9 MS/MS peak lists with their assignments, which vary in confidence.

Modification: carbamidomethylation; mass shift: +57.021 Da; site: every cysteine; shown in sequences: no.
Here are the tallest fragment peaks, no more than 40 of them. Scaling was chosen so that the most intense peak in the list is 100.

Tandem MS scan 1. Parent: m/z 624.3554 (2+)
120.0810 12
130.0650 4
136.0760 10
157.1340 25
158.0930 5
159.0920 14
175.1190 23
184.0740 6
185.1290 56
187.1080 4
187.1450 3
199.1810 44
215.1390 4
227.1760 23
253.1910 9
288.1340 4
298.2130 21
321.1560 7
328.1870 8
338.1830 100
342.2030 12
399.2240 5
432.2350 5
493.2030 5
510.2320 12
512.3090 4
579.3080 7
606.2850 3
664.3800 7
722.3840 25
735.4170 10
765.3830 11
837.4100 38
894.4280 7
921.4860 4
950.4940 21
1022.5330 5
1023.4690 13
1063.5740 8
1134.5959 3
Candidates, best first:
- LALLDVLGDYR (99%)
Elemental formula: C57H94N14O17 | Share of listed intensity explained: 76% | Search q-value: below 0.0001
Peak identities: 136.08 immonium Y; 157.13 a(2); 158.09 y(1)-NH3; 175.12 y(1); 185.13 b(2); 199.18 int(LL-CO); 227.18 int(LL); 298.21 b(3); 321.16 y(2)-NH3; 328.19 int(LDV); 338.18 y(2); 342.20 int(LLD); 493.20 y(4)-NH3; 510.23 y(4); 606.29 y(5)-NH3; 722.38 y(6); 837.41 y(7); 950.49 y(8); 1063.57 y(9)

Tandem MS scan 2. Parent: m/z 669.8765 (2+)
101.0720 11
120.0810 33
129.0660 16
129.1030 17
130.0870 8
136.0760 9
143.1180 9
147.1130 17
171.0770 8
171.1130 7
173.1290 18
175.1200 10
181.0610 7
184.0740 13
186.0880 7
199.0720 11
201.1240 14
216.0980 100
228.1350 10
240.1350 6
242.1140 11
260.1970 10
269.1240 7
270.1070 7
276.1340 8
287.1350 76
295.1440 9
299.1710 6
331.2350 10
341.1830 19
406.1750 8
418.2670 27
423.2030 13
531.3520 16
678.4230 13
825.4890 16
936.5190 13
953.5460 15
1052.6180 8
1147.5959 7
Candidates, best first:
- TNAVQFFLSALK (99%)
Elemental formula: C63H99N15O17 | Share of listed intensity explained: 82% | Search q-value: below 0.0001
Peak identities: 101.07 immonium Q; 120.08 immonium F; 129.10 y(1)-H2O; 130.09 y(1)-NH3; 143.12 int(AV-CO); 147.11 y(1); 171.11 int(AV); 173.13 int(LS-CO); 186.09 int(NA); 199.07 b(2)-NH3; 201.12 int(LS); 216.10 b(2); 228.14 int(VQ); 260.20 y(2); 269.12 b(3)-H2O; 270.11 b(3)-NH3; 276.13 int(QF); 287.14 b(3); 295.14 int(FF); 299.17 int(AVQ); 331.24 y(3); 418.27 y(4); 423.20 int(QFF); 531.35 y(5); 678.42 y(6); 825.49 y(7); 936.52 y(8)-NH3; 953.55 y(8); 1052.62 y(9)

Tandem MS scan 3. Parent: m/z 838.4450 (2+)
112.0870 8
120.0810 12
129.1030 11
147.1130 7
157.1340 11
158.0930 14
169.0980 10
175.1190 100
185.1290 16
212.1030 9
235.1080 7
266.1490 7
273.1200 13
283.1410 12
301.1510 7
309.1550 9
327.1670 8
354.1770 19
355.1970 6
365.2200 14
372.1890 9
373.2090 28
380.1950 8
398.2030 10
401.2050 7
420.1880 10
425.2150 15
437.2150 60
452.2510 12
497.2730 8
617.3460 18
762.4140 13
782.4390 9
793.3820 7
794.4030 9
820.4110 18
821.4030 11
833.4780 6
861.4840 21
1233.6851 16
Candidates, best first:
- AAGTAAPPAVSPAAAVPEK (90%)
Elemental formula: C74H122N20O24 | Share of listed intensity explained: 34% | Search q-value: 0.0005
Peak identities: 129.10 y(1)-H2O; 147.11 y(1); 266.15 int(APP); 283.14 b(4)-H2O; 301.15 b(4); 327.17 int(SPAA); 354.18 b(5)-H2O; 355.20 y(3)-H2O; 365.22 int(PPAV); 372.19 b(5); 373.21 y(3); 425.22 b(6)-H2O; 452.25 int(PPAVS); 617.35 y(13)²⁺; 782.44 y(8); 1233.69 y(13)

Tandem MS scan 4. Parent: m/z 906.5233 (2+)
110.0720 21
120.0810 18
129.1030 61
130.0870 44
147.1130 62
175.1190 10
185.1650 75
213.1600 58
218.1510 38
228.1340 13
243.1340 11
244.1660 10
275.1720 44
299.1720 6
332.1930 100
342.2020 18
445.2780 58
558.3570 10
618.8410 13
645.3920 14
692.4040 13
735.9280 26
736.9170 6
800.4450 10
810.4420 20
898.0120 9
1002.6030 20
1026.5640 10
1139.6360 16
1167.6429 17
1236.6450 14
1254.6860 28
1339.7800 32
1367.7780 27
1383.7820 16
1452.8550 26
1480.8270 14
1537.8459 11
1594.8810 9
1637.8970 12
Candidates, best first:
- VLESPQRPFLSILGGAK (99%)
Elemental formula: C83H138N22O23 | Share of listed intensity explained: 89% | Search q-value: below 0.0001
Peak identities: 120.08 immonium F; 129.10 y(1)-H2O; 130.09 y(1)-NH3; 147.11 y(1); 185.17 a(2); 213.16 b(2); 218.15 y(2); 228.13 int(LGG); 243.13 int(LE); 275.17 y(3); 299.17 int(LGGA); 332.19 y(4); 342.20 b(3); 445.28 y(5); 558.36 y(6); 618.84 b(11)-H2O²⁺; 645.39 y(7); 692.40 y(13)²⁺; 735.93 y(14)²⁺; 800.45 y(15)²⁺; 810.44 b(7); 898.01 parent-NH3²⁺; 1002.60 y(10); 1167.64 b(10); 1254.69 b(11); 1339.78 a(12); 1367.78 b(12); 1452.86 y(14)-H2O; 1480.83 b(13); 1537.85 b(14); 1594.88 b(15)

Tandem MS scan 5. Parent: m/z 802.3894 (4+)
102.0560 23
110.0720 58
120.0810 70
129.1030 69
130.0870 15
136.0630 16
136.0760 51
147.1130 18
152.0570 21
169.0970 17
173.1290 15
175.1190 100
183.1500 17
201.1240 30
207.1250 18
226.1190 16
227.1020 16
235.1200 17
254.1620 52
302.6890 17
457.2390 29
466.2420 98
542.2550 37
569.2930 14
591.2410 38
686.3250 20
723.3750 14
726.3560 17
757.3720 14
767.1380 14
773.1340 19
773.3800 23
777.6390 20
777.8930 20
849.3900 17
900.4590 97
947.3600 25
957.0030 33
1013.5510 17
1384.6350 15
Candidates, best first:
- RPS[+79.9663]FTDYPHIIPQETQSMQIPLRTDR (60%)
- RPSFT[+79.9663]DYPHIIPQETQSMQIPLRTDR (25%)
The site of the modification is ambiguous.
Peak identities (top candidate): 102.06 immonium E; 110.07 immonium H; 120.08 immonium F; 136.08 immonium Y; 175.12 y(1); 207.13 int(PH-CO); 226.12 int(PQ); 235.12 int(PH); 254.16 b(2); 542.26 b(9)-H3PO4²⁺; 591.24 b(9)²⁺; 686.33 b(6)-H3PO4; 723.38 y(12)²⁺; 777.89 parent-H3PO4⁴⁺; 849.39 b(7)-H3PO4; 900.46 y(15)²⁺; 947.36 b(7); 957.00 y(16)²⁺; 1013.55 y(17)²⁺

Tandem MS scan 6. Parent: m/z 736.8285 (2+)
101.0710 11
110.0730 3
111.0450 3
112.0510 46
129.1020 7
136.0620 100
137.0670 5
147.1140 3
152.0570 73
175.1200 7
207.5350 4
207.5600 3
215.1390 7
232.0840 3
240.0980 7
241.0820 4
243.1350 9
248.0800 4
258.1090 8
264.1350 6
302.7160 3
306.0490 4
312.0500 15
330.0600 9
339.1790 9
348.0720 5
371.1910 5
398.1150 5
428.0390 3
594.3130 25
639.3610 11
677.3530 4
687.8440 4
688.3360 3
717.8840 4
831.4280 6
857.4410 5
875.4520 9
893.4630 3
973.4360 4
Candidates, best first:
- IEQEPTT[+79.9663]PGGHAR (95%)
Elemental formula: C58H94N19O24P | Share of listed intensity explained: 22%
Peak identities: 101.07 immonium Q; 110.07 immonium H; 175.12 y(1); 215.14 a(2); 243.14 b(2); 339.18 y(7)-H3PO4²⁺; 371.19 b(3); 594.31 y(6); 677.35 y(7)-H3PO4; 687.84 parent-H3PO4²⁺; 875.45 y(9)-H3PO4; 973.44 y(9)

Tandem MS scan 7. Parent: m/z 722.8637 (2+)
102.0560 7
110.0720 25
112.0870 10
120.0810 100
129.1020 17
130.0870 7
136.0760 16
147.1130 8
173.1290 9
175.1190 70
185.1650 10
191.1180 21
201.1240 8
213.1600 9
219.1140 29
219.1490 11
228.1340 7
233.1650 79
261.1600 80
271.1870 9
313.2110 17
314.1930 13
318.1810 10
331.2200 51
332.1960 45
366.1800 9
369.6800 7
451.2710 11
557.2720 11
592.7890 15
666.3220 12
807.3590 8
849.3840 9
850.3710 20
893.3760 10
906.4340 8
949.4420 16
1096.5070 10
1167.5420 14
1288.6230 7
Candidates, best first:
- LFAFVEYEDRR (99%)
Elemental formula: C67H97N17O19 | Share of listed intensity explained: 80% | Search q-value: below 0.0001
Peak identities: 102.06 immonium E; 112.09 immonium R-NH3; 120.08 immonium F; 136.08 immonium Y; 175.12 y(1); 191.12 int(FA-CO); 219.11 int(FA); 233.17 a(2); 261.16 b(2); 313.21 y(2)-H2O; 314.19 y(2)-NH3; 318.18 int(AFV); 331.22 y(2); 332.20 b(3); 366.18 int(FAF); 369.68 y(5)²⁺; 557.27 y(8)²⁺; 592.79 y(9)²⁺; 666.32 y(10)²⁺; 849.38 y(6)-H2O; 850.37 y(6)-NH3; 949.44 y(7)-NH3; 1096.51 b(9)-H2O; 1167.54 y(9)-NH3

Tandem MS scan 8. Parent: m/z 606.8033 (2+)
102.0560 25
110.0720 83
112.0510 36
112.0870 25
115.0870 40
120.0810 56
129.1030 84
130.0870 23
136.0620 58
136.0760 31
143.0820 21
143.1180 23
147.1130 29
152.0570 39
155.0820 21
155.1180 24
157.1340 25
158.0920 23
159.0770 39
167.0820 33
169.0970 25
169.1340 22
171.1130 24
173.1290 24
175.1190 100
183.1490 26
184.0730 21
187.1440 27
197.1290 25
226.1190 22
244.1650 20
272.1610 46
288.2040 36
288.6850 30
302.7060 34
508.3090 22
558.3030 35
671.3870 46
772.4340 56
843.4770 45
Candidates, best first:
- TGLATLS[+79.9663]SIGGR (75%)
- TGLATLSS[+79.9663]IGGR (20%)
The site of the modification is ambiguous.
Peak identities (top candidate): 112.09 immonium R-NH3; 158.09 y(1)-NH3; 159.08 b(2); 175.12 y(1); 244.17 a(3); 272.16 b(3); 558.30 y(6)-H3PO4; 671.39 y(7)-H3PO4; 772.43 y(8)-H3PO4; 843.48 y(9)-H3PO4

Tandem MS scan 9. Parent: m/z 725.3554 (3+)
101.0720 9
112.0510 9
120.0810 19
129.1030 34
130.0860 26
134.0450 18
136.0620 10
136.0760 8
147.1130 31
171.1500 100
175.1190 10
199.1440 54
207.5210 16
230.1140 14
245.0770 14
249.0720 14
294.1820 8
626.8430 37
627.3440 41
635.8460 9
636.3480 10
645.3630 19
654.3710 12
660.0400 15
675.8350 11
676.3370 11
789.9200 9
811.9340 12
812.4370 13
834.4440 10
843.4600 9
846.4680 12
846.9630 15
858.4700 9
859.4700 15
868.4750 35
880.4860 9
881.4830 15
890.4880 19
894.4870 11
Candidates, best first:
- VVIAARPTS[+79.9663]AQGGRPTS[+79.9663]AFK (20%)
- VVIAARPTS[+79.9663]AQGGRPT[+79.9663]SAFK (10%)
- VVIAARPTSAQGGRPT[+79.9663]S[+79.9663]AFK (10%)
- VVIAARPT[+79.9663]SAQGGRPTS[+79.9663]AFK (10%)
The site of the modification is ambiguous.
Peak identities (top candidate): 101.07 immonium Q; 120.08 immonium F; 129.10 y(1)-H2O; 130.09 y(1)-NH3; 147.11 y(1); 171.15 a(2); 199.14 b(2); 294.18 y(2)

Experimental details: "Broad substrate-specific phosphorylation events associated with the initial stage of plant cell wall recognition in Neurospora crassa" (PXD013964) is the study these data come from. The origin of the sample is Neurospora crassa. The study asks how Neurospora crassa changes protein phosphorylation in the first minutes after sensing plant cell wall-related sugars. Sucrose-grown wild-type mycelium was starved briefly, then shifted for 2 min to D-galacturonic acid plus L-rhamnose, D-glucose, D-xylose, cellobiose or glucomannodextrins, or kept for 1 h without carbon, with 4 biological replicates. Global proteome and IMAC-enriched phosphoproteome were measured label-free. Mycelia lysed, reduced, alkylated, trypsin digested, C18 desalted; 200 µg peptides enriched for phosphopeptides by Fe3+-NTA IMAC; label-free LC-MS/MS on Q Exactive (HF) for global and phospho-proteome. The peptides result from digestion with trypsin.